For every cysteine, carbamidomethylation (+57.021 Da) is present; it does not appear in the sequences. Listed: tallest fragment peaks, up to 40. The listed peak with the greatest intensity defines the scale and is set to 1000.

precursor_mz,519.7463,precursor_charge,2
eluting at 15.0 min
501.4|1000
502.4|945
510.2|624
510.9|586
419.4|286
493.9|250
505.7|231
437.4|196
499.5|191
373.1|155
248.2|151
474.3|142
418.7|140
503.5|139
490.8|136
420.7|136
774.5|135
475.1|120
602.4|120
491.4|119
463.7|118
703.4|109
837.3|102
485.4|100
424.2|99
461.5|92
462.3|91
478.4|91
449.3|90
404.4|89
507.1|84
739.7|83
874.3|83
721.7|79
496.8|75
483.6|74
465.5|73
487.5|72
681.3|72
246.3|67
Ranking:
1. TYATGPSDAR | near certain
Modified residues: none
Elemental formula: C43H67N13O17
Calculated monoisotopic mass: 1037.4778 Da
Precursor error: +0.2 ppm
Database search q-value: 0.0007
Observed mass: 1037.478 Da
Order not shown by the fragments: T1-Y2, G5-D8, A9-R10
Annotated peaks: y2 246.3; y6 602.4; y7 703.4; y8 774.5; b4 437.4; b4-18 419.4; precursor-18(2+) 510.9

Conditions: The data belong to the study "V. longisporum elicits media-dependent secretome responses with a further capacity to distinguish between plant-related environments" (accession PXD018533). The material is from Verticillium longisporum. Recorded for this sample: strain: Vl43; material: culture supernatant (exoproteome); medium: simulated xylem medium; time: 4 days in test medium after 4 days pre-culture. Digestion enzyme: trypsin. How were the spectra acquired? On LTQ Orbitrap Velos, using CID. Fragments were measured at unit resolution, so match them within 0.5 m/z.